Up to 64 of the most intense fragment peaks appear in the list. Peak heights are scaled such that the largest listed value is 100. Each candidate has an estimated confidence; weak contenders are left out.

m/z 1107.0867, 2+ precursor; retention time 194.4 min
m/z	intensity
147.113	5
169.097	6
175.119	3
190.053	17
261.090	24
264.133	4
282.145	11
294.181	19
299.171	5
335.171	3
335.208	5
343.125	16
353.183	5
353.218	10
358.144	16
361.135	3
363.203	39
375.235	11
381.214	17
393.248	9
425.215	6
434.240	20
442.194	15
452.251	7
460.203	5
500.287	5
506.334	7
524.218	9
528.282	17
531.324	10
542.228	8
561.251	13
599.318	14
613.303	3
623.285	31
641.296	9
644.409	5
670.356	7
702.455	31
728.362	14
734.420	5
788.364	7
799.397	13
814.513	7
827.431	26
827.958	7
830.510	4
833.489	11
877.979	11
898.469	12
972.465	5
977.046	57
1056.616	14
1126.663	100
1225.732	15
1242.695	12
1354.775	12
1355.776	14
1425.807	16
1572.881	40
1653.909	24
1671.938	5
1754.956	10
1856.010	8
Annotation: 147.11 [y1] | 169.10 [int. AP] | 190.05 [b1] | 261.09 [b2] | 264.13 [int. PPS-H2O] | 282.15 [int. PPS] | 294.18 [y2] | 353.18 [int. APPS] | 358.14 [b3] | 381.21 [int. PPSV] | 393.25 [y3] | 425.22 [int. PQAQ] | 506.33 [y4] | 524.22 [b5-H2O] | 528.28 [int. PPSVF] | 542.23 [b5] | 599.32 [int. PPSVFA] | 613.30 [a6] | 623.29 [b6-H2O] | 641.30 [b6] | 702.46 [y6] | 788.36 [b7] | 827.96 [y15-NH3++] | 830.51 [y7] | 977.05 [y18++] | 1126.66 [y10] | 1225.73 [y11] | 1354.78 [y12] | 1355.78 [y12 13C] | 1425.81 [y13] | 1572.88 [y14] | 1671.94 [y15]
Best hit: [Acetyl]-M[Oxidation]APPSVFAEVPQAQPVLVFK
ID confidence: 0.99
Competing matches: -
PTMs: acetylation on the N-terminus and oxidation on M1; Calculated mass: 2212.1602 Da; Mass error: -0.6 ppm; Bonds covered: 15 of 19; Taxon: Homo sapiens; Neutral mass: 2212.159 Da

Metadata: In terms of species, the sample is from Homo sapiens. Sample conditions: material: cells; strain: 143B.TK- and its rho0 derivative (mixed); method: SILAC labelling, Q Exactive; silac mix: rho0 cells versus parental 143B.TK- cells. Digest: trypsin. Ions fragmented via HCD.